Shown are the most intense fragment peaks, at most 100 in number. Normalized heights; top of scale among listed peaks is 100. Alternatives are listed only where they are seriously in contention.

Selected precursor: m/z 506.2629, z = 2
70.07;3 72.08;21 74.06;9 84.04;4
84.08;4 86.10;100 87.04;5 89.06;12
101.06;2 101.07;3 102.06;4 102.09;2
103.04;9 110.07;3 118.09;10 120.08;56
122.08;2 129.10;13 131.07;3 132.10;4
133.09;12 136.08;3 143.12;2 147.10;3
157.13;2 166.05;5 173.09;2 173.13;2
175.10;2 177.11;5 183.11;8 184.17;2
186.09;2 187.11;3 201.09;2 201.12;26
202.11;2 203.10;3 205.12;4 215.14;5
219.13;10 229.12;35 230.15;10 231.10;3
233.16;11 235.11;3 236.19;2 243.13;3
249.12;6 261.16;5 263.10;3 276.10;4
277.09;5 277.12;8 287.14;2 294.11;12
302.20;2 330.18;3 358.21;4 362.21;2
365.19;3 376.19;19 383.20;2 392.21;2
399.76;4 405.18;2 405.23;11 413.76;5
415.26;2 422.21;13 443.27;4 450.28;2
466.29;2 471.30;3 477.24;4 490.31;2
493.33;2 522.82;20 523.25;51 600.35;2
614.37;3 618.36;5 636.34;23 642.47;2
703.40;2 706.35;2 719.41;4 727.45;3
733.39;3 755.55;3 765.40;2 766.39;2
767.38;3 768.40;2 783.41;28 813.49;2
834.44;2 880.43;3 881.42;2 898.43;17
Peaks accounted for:
mz,ion
166.05,y1 +M(ox)
294.11,y2 +Q
422.21,y3 +K
523.25,y4 +T
636.34,y5 +L
783.41,y6 +F
392.21,y6(2+)
898.43,y7 +D
229.12,b2 +ID
376.19,b3 +F
102.06,y1-CH4SO
276.10,y2-H2O
277.09,y2-NH3
358.21,y3-CH4SO
405.18,y3-NH3
719.41,y6-CH4SO
765.40,y6-H2O
383.20,y6-H2O(2+)
834.44,y7-CH4SO
880.43,y7-H2O
201.12,a2
215.14,internal LT
230.15,internal TK
233.16,internal FL-CO
235.11,internal DF-CO
261.16,internal FL
263.10,internal DF
471.30,internal LTKQ
477.24,internal DFLT
490.31,internal FLTK
74.06,imm(T)
84.04,imm(Q-NH3)
84.08,imm(K-NH3)
86.10,imm(L/I)
101.07,imm(Q)
120.08,imm(F)
Interpretation: IDFLTKQM(ox) 0.99
Modified residues: oxidation on M8
Error: +0.6 ppm
Explained intensity: 64%
Bond coverage: 7 of 7
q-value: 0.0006
Source protein: Prefoldin subunit 5 (PFDN5, Q99471)
Residues: 107-114
Precursor neutral mass: 1010.511 Da
Order not fixed by the main ion series: none

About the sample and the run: Source species: Homo sapiens. No digest: the peptides were measured without adding a protease. Mass spectrometer: Q Exactive. Fragmentation method: HCD.